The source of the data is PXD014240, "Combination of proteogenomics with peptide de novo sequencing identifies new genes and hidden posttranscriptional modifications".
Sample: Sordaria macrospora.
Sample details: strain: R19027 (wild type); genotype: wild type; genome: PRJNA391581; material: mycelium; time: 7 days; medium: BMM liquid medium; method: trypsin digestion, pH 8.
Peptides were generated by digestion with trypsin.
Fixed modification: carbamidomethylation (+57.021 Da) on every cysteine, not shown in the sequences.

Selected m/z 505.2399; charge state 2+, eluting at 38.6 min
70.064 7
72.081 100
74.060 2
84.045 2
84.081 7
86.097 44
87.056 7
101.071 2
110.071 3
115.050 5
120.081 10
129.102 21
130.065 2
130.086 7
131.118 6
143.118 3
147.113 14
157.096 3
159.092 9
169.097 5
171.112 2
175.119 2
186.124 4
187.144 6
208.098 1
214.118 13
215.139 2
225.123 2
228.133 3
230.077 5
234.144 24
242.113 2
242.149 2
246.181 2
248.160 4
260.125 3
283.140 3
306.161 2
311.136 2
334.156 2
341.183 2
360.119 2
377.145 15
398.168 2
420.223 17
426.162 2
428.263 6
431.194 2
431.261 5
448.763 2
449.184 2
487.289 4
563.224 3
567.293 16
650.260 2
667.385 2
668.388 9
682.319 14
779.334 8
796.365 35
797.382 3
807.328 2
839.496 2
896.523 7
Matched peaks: y1+ +K at 147.113, y2+ +S at 234.144, y3+ +W at 420.223, y4+ +F at 567.293, y5+ +D at 682.319, y6+ +N at 796.365, b2+ +GG at 115.050, b3+ +V at 214.118, y1-H2O+ at 129.102, y1-NH3+ at 130.086, y6-NH3+ at 779.334, b4-NH3+ at 311.136, b5-NH3+ at 426.162, a2+ at 87.056, a3+ at 186.124, int. GV at 157.096, int. ND at 230.077, int. FW-CO at 306.161, int. FW at 334.156, int. NDF at 377.145, int. DFW at 449.184, int. NDFW at 563.224, immonium V at 72.081, immonium K-NH3 at 84.081, immonium F at 120.081, immonium W at 159.092
Putative IDs:
  GGVNDFWSK: 99%
PTMs: none
Monoisotopic mass: 1008.4665 Da
Error: -1.2 ppm
Explained intensity: 68%
Bond coverage: 7 of 8
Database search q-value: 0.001
From protein: Aldose 1-epimerase (SMACR_06243, A0A8S8ZRD0)
Residues: 287-295
Species: Sordaria macrospora
Measured neutral mass: 1008.465 Da
Residues the ladder does not order: none